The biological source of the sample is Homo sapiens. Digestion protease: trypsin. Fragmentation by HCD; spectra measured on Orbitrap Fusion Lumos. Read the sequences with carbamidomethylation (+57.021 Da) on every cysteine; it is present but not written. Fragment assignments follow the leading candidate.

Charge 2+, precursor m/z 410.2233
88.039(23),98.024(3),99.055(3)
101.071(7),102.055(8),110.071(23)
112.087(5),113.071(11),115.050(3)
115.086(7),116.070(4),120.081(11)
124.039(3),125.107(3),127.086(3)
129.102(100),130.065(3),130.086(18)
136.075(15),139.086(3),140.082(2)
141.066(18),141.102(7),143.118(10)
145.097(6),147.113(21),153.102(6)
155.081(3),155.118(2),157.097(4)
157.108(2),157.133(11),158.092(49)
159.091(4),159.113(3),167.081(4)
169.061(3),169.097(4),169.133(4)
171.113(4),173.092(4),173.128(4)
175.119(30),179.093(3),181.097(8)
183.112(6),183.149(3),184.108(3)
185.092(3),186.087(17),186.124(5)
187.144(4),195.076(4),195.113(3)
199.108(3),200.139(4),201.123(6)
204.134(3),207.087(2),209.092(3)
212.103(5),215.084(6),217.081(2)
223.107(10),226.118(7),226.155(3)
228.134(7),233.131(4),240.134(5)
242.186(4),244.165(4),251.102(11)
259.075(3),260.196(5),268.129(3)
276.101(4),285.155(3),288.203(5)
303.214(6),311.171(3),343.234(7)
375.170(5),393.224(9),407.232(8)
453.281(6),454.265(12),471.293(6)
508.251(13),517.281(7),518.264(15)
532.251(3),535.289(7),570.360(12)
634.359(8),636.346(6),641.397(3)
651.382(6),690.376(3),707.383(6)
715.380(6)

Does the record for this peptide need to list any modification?
Yes: oxidation on M5.

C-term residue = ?
K, that is, lysine.

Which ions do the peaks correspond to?
147.11 y1 +K
260.20 y2 +L
407.23 y3 +M(+15.99)
535.29 y4 +Q
634.36 y5 +V
186.09 b2 +NA
285.16 b3 +V
129.10 y1-H2O
130.09 y1-NH3
242.19 y2-H2O
343.23 y3-CH4SO
471.29 y4-CH4SO
517.28 y4-H2O
518.26 y4-NH3
570.36 y5-CH4SO
641.40 y6-CH4SO
169.06 b2-NH3
268.13 b3-NH3
158.09 a2
375.17 internal VQM(+15.99)
101.07 immonium Q

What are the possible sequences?
NAVQM(+15.99)LK [99%]